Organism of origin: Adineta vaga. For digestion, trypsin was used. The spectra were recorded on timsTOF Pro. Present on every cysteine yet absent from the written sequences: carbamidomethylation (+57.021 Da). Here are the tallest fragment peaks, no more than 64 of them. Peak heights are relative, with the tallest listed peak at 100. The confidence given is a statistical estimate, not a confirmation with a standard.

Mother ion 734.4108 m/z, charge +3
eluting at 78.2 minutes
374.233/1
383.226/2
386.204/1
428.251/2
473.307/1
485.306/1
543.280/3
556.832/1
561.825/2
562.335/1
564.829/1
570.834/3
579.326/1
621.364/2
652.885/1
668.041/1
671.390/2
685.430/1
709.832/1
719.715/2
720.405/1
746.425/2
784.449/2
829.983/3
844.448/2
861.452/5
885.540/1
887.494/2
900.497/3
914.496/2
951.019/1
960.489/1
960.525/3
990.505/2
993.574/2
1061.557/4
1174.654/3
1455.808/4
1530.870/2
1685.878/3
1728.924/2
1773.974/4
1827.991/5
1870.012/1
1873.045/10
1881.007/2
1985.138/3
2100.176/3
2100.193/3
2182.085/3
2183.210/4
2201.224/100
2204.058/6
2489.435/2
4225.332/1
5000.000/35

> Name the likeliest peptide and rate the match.
TNLVDKLDKLTVDCLVAVGK, 99%

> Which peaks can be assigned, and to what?
- 374.23: y4
- 473.31: y5
- 746.43: y7
- 861.45: y8
- 960.53: y9
- 1061.56: y10
- 1174.65: y11
- 1530.87: y14
- 829.98: y15++
- 1773.97: y16
- 887.49: y16++
- 1873.05: y17
- 993.57: y18++
- 2100.18: y19
- 428.25: b4
- 543.28: b5
- 784.45: b7
- 570.83: b10++
- 621.36: b11++
- 1455.81: b13
- 1728.92: b15
- 1827.99: b16
- 914.50: b16++
- 579.33: y11-NH3++
- 561.83: b10-H2O++
- 1881.01: b17-H2O
- 2201.22: parent
- 485.31: internal KLDK